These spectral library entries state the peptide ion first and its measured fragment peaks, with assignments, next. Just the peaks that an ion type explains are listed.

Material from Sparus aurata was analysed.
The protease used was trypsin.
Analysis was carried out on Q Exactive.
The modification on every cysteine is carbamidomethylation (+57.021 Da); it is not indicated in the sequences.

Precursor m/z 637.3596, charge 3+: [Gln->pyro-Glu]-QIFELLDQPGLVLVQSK
147.112, 11 <y1>; 155.080, 15 <int PG>; 185.164, 16 <int LV-CO>; 197.127, 19 <a2>; 199.179, 20 <int LL-CO>;
201.122, 13 <int LD-CO>; 213.158, 15 <int LV>; 215.137, 13 <int EL-CO>; 216.096, 7 <int QS>; 225.122, 5 <b2>;
227.174, 15 <int LL>; 228.133, 9 <int VQ>; 229.117, 16 <int LD>; 234.143, 23 <y2>; 243.132, 10 <int EL>;
244.091, 15 <int DQ>; 249.122, 11 <int FE-CO>; 268.163, 19 <int PGL>; 277.116, 100 <int FE>; 315.164, 4 <int VQS>;
341.216, 6 <int LVQ>; 342.200, 6 <int LLD>; 344.192, 25 <a3>; 345.174, 19 <y3-NH3>; 357.174, 15 <int LDQ>;
362.200, 26 <y3>; 367.231, 14 <int PGLV>; 372.189, 52 <b3>; 390.199, 18 <int IFE>; 461.269, 44 <y4>;
470.258, 5 <int LLDQ>; 470.792, 27 <y9^2>; 473.235, 7 <a4>; 480.314, 14 <int PGLVL>; 501.231, 54 <b4>;
525.815, 9 <y10-H2O^2>; 574.352, 64 <y5>; 579.383, 7 <int PGLVLV>; 614.314, 19 <b5>; 673.419, 49 <y6>;
727.398, 6 <b6>; 786.502, 15 <y7>; 843.522, 25 <y8>; 940.575, 77 <y9>; 1051.609, 6 <y10-NH3>;
1183.658, 7 <y11>
Reliability: 0.99

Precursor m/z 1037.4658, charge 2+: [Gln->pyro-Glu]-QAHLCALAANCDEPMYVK
147.112, 18 <y1>; 201.105, 5 <int PM-CO>; 229.100, 13 <int PM>; 246.180, 12 <y2>; 251.149, 5 <int HL>;
292.139, 17 <a3>; 320.134, 100 <b3>; 345.158, 5 <int LCA>; 390.107, 4 <int NCD>; 392.163, 15 <int PMY>;
405.223, 27 <a4>; 409.243, 14 <y3>; 433.218, 47 <b4>; 461.143, 4 <int ANCD>; 491.234, 5 <int PMYV>;
519.149, 4 <int NCDE>; 540.283, 7 <y4>; 565.253, 15 <a5>; 593.248, 54 <b5>; 597.262, 4 <b11^2>;
636.290, 6 <a6>; 637.335, 57 <y5>; 664.284, 59 <b6>; 748.365, 5 <y6-H2O>; 749.371, 15 <a7>;
766.376, 12 <y6>; 777.367, 46 <b7>; 848.405, 36 <b8>; 881.412, 5 <y7>; 919.442, 18 <b9>;
946.425, 4 <y16^2>; 1033.486, 8 <b10>; 1041.434, 7 <y8>; 1155.479, 14 <y9>; 1226.513, 24 <y10>;
1297.548, 30 <y11>; 1308.539, 8 <b12>; 1309.540, 8 <b12 M+1>; 1410.631, 15 <y12>; 1437.581, 25 <b13>;
1481.670, 12 <y13>; 1482.678, 15 <y13 M+1>; 1641.696, 15 <y14>; 1642.705, 21 <y14 M+1>; 1665.682, 5 <b15>;
1666.681, 9 <b15 M+1>; 1754.790, 4 <y15>
Reliability: 0.99